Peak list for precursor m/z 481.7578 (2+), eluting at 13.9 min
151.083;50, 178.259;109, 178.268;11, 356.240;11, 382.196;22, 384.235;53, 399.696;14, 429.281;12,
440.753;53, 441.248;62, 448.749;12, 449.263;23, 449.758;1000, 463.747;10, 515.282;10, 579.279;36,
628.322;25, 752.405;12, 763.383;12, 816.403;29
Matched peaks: {"prec-CH4SO++": 449.758, "b4": 384.235, "y5": 579.279, "b8": 816.403, "b6": 628.322, "b8-H2O++": 399.696, "b8-CH4SO": 752.405, "a4": 356.240, "y5-CH4SO": 515.282}
Proposed peptide: RGAVPM(ox)STK, probability 90%
Modified residues: oxidation on M6
Molecular formula: C39H71N13O13S
Mass error: -0.5 ppm
Matched intensity: 76%
Backbone bonds with an ion: 3 of 8
Organism: Homo sapiens
Precursor neutral mass: 961.501 Da
Order taken from the database: R1-V4, P5-M6, S7-T8

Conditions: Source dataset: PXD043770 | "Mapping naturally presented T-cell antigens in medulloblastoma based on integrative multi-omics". The sample was obtained from Homo sapiens. The sample: material: brain tumor tissue; clinical group: medulloblastoma; extract: HLA class I immunoprecipitation (W6/32). Peptides analyzed as is, no protease digest. Instrument: Orbitrap Fusion Lumos, CID.